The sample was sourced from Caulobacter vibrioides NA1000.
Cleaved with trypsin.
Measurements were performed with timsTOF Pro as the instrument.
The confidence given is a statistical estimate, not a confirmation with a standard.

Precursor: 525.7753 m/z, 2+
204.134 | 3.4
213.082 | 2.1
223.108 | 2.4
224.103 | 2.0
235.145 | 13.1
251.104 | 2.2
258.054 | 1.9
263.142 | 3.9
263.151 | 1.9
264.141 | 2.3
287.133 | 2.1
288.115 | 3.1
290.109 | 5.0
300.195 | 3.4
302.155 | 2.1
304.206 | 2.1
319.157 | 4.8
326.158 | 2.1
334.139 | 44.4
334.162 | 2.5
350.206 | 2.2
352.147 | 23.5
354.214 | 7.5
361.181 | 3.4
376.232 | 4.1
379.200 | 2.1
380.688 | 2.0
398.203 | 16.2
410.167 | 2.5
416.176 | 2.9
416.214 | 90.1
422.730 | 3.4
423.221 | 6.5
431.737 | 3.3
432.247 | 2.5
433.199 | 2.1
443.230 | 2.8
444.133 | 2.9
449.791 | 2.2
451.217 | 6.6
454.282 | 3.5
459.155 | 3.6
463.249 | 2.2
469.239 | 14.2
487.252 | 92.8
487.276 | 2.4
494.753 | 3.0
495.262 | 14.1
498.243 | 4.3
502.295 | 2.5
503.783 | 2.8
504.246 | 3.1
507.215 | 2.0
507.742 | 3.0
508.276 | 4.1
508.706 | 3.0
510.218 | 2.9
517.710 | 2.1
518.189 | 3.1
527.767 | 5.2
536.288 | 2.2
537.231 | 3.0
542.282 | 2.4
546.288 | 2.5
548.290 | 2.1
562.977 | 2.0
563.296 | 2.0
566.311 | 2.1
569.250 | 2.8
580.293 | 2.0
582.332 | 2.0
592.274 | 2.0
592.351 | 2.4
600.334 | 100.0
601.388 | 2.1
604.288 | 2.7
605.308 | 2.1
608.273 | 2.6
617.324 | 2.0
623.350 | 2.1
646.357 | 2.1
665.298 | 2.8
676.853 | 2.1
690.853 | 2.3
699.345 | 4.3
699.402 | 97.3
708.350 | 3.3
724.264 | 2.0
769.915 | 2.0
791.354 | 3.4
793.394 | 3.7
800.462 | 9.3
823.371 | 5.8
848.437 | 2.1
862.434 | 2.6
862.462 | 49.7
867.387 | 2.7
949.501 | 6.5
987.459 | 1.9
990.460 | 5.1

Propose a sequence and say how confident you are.
TSYVIAPDGK
Confidence: secure

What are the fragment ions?
y2+ 204.134 | internal-SY-CO 223.108 | internal-SY 251.104 | y3+ 319.157 | b3-H2O+ 334.139 | y7++ 350.206 | b3+ 352.147 | y4-H2O+ 398.203 | y4+ 416.214 | y8-H2O++ 422.730 | y8-NH3++ 423.221 | y8++ 431.737 | b4+ 451.217 | y5-H2O+ 469.239 | y5+ 487.252 | b5-H2O+ 546.288 | y6-H2O+ 582.332 | y6+ 600.334 | b6-H2O+ 617.324 | y7+ 699.402 | y8+ 862.462 | y9+ 949.501

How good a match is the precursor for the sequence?
By calculation the m/z is 525.7769, which means an error of -3.1 ppm.

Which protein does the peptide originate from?
thioredoxin-dependent peroxiredoxin (CCNA_01745, A0A0H3C7B2), residues 140 to 149.

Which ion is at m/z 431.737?
The signal at m/z 431.737 corresponds to y8++, namely the last 8 residues (YVIAPDGK), charge 2+.

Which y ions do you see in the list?
y2, y3, y4, y5, y6, y7, y8 and y9.